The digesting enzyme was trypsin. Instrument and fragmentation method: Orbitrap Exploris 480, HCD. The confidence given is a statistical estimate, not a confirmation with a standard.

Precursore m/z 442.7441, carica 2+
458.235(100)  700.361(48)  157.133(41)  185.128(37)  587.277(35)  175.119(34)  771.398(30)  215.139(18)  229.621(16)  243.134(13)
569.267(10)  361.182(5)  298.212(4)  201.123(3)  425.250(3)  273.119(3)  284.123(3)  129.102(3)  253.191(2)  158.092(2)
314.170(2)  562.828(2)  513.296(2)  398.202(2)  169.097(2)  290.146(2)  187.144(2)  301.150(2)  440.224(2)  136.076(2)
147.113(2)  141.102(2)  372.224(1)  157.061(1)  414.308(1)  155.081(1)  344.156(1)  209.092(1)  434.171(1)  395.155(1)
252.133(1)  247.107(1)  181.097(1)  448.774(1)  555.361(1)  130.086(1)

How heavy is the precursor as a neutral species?
With 1.00728 as the proton mass, (m/z − 1.00728) × 2 = 883.474 Da.

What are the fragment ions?
y1 +R = 175.119, y2 +D = 290.146, y3 +A = 361.182, y4 +P = 458.235, y4^2+ = 229.621, y5 +E = 587.277, y6 +I = 700.361, y7 +A = 771.398, b2 +LA = 185.128, b3 +I = 298.212, y1-NH3 = 158.092, y2-NH3 = 273.119, y3-NH3 = 344.156, y4-H2O = 440.224, y5-H2O = 569.267, a2 = 157.133, PA-CO internal = 141.102, PA internal = 169.097, IE-CO internal = 215.139, IE internal = 243.134, PAD internal = 284.123, AIE internal = 314.170

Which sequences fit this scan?
* LAIEPADR, high, 99%

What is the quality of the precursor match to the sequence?
Theoretical m/z = 442.7454, thus error = -3.0 ppm.